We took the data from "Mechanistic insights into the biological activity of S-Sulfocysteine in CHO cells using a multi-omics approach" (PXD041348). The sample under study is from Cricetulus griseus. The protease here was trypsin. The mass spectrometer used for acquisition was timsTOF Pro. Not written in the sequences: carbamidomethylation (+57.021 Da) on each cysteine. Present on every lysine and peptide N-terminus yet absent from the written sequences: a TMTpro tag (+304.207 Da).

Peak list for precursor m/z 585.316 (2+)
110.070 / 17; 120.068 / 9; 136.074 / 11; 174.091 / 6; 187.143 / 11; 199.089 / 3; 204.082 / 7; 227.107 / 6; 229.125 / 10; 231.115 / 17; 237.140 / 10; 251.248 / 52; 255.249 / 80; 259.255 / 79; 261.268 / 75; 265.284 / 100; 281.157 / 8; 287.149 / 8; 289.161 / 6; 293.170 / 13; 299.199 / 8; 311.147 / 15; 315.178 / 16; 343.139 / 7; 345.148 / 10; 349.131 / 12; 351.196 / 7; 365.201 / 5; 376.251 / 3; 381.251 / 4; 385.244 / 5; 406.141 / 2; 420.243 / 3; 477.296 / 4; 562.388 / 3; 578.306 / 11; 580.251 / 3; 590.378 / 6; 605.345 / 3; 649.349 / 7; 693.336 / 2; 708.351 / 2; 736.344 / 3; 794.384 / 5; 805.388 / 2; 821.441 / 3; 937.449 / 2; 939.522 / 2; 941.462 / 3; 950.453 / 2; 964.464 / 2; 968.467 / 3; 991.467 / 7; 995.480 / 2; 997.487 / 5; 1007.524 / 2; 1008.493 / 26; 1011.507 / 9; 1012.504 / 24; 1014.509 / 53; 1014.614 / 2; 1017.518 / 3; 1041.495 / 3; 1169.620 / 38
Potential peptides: {"ATICASSR": "40%"}
Precursor neutral mass: 1168.617 Da
Fragment ions: precursor 1169.620, b3 590.378, y7 794.384, b2 477.296, a3 562.388, y5 580.251, b1 376.251, b5 821.441, y6 693.336